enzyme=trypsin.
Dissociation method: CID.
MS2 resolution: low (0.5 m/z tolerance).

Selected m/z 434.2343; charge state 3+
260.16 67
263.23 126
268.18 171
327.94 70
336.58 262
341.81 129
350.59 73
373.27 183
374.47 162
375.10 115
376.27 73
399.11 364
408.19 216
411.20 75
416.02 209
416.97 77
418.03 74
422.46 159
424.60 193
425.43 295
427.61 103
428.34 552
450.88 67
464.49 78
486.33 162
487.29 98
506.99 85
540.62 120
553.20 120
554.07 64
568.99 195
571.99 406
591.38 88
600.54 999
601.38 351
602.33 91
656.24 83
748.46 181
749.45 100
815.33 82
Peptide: TGDHAAFDLLLK, confident
Modified residues: none
Chemical formula: C59H93N15O18
Calculated mass: 1299.6823 Da
Explained intensity: 63%
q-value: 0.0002
Residues the ladder does not order: D3-H4, L11-K12
Fragment matches: 260.16 y2 | 268.18 b6-H2O^2+ | 341.81 b7-H2O^2+ | 350.59 b7^2+ | 373.27 y3 | 399.11 b8-H2O^2+ | 408.19 b8^2+ | 411.20 b4 | 428.34 precursor-H2O^3+ | 486.33 y4 | 553.20 b6 | 568.99 b11-H2O^2+ | 571.99 y10^2+ | 600.54 y11^2+ | 601.38 y5 | 602.33 y5 isotope | 748.46 y6 | 749.45 y6 isotope | 815.33 b8